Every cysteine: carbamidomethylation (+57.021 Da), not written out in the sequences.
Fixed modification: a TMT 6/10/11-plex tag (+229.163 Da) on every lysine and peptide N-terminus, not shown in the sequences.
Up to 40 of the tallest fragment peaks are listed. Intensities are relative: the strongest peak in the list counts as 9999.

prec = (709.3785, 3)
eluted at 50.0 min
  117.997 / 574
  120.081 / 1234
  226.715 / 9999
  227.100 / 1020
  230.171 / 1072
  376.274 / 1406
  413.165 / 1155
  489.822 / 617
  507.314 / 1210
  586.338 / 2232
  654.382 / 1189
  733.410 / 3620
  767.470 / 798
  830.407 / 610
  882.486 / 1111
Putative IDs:
1. DAGIFPEADVDLFMK (prob. 0.99)
Modified residues: only the fixed ones | Molecular formula: C92[13C]8H154N18[15N]2O28S | Precursor error: -1.6 ppm | Explained intensity: 58% | Bond coverage: 7 of 14 | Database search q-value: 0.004
Matched peaks: {"imm. F": 120.081, "int(PE)": 227.100, "intact tag": 230.171, "y1+": 376.274, "int(PEAD)": 413.165, "y2+": 507.314, "b4+": 586.338, "y3+": 654.382, "b5+": 733.410, "y4+": 767.470, "y5+": 882.486}

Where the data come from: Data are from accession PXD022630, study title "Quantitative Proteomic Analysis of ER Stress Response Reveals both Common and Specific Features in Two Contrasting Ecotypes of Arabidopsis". The sample was taken from Arabidopsis thaliana. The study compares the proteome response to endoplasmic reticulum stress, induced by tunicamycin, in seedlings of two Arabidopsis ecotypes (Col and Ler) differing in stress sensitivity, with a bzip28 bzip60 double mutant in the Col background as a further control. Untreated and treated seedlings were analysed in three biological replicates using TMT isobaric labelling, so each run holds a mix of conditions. Experimental condition: material: whole seedlings. The digesting enzyme was trypsin. Mass spectrometer Q Exactive, fragmentation HCD.